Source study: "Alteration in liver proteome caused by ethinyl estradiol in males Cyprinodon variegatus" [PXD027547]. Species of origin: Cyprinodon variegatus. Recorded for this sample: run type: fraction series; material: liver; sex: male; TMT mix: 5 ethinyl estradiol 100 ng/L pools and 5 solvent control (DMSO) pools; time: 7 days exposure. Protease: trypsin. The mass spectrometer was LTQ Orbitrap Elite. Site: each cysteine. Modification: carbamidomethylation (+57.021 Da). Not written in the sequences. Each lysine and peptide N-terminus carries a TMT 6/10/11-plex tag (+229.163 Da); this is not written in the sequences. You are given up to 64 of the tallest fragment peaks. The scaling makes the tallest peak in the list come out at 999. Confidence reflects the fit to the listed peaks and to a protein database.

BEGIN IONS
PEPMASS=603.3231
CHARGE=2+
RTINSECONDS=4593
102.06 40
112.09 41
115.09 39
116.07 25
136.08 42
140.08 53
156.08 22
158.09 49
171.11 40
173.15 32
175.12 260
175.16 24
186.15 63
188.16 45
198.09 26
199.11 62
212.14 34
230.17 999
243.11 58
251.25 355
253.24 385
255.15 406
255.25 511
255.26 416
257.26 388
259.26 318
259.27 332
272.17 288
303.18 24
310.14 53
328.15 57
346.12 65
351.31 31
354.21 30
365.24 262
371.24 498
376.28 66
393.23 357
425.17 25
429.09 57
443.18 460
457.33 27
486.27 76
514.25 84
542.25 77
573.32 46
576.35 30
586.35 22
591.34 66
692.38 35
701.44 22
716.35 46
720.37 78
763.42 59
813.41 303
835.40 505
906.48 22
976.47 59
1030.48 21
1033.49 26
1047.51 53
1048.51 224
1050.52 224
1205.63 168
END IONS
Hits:
* YPTEDVPR (99%)
Formula: C51[13C]4H85N12[15N]O17
Explained intensity: 55%
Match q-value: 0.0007
Protein match: Large ribosomal subunit protein eL6 (A0A3Q2EC37)
Position in protein: 87-94
Specificity: one end was not made by the enzyme
Stretches of unproven order: none
Peak identities: 175.12 -> y1, 272.17 -> y2, 371.24 -> y3, 486.27 -> y4, 716.35 -> y6, 813.41 -> y7, 393.23 -> b1, 591.34 -> b3, 720.37 -> b4, 835.40 -> b5, 158.09 -> y1-NH3, 255.15 -> y2-NH3, 354.21 -> y3-NH3, 573.32 -> b3-H2O, 365.24 -> a1, 692.38 -> a4, 1205.63 -> parent, 310.14 -> int(PTE-H2O), 328.15 -> int(PTE), 346.12 -> int(TED), 443.18 -> int(PTED), 542.25 -> int(PTEDV), 102.06 -> imm. E, 112.09 -> imm. R-NH3, 136.08 -> imm. Y, 230.17 -> cleaved tag